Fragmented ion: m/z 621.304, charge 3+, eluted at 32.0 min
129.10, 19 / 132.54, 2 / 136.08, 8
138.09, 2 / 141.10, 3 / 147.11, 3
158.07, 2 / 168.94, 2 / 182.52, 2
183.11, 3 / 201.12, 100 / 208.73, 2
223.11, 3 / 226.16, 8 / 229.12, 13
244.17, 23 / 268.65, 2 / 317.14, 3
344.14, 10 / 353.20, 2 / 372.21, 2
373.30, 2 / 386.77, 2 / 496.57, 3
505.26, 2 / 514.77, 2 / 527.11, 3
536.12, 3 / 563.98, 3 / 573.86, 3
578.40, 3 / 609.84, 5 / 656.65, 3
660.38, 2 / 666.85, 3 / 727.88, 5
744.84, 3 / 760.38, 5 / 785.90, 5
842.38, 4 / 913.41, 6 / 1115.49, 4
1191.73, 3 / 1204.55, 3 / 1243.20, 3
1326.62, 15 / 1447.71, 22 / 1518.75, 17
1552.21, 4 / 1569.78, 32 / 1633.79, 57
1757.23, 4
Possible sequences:
- DLDADDINSRVEM[Oxidation]KPK (strong, 90%)
PTMs: oxidation on M13
Monoisotopic mass: 1860.8887 Da
Backbone bonds with an ion: 7 of 15
From protein: Aquaporin-1 (AQP1, P29972)
Residues: 254-269
Taxon: Homo sapiens
Peak identities:
* 147.11 = y1
* 244.17 = y2
* 666.85 = y11²⁺
* 1447.71 = y12
* 1518.75 = y13
* 229.12 = b2
* 344.14 = b3
* 1115.49 = b10
* 129.10 = y1-H2O
* 226.16 = y2-H2O
* 1569.78 = y14-CH4SO
* 201.12 = a2

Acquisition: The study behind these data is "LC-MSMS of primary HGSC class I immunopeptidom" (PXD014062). Source organism: Homo sapiens. Recorded for this sample: material: ovarian tumor tissue; clinical group: high-grade serous ovarian carcinoma; extract: MHC class I immunoprecipitated peptides (W6/32). Digestion enzyme: none used. Source instrument: Q Exactive HF.